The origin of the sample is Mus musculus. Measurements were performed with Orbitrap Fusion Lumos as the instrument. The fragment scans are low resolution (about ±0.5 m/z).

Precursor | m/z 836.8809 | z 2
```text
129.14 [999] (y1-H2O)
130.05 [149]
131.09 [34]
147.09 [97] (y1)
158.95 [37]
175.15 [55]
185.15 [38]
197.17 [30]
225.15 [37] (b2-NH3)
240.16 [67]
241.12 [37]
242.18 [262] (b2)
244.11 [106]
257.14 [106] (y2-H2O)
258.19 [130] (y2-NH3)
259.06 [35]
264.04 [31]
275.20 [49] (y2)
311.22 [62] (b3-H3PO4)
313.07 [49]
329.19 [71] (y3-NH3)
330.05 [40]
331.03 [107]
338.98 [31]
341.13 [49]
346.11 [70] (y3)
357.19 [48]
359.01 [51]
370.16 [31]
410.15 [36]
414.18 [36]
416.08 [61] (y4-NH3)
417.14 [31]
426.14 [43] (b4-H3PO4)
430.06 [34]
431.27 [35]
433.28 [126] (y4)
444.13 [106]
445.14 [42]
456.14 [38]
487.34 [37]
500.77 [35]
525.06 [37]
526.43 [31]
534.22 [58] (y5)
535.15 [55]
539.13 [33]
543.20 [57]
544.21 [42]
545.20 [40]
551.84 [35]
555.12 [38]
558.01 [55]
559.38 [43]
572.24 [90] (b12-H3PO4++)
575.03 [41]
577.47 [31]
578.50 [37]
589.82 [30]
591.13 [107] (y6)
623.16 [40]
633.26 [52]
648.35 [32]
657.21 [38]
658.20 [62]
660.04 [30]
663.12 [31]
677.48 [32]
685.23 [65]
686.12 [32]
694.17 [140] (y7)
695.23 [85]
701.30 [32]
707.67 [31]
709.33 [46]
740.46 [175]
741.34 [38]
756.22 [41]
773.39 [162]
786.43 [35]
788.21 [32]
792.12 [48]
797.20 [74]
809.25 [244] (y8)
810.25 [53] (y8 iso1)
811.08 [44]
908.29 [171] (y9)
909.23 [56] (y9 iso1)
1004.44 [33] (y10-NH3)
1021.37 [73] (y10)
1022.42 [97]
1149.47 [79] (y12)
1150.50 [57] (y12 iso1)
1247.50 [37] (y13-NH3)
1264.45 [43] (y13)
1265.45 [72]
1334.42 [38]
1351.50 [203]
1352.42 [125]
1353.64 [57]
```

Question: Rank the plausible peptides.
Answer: LKS[Phospho]DGALVDCGTSAQK (confident, 99%)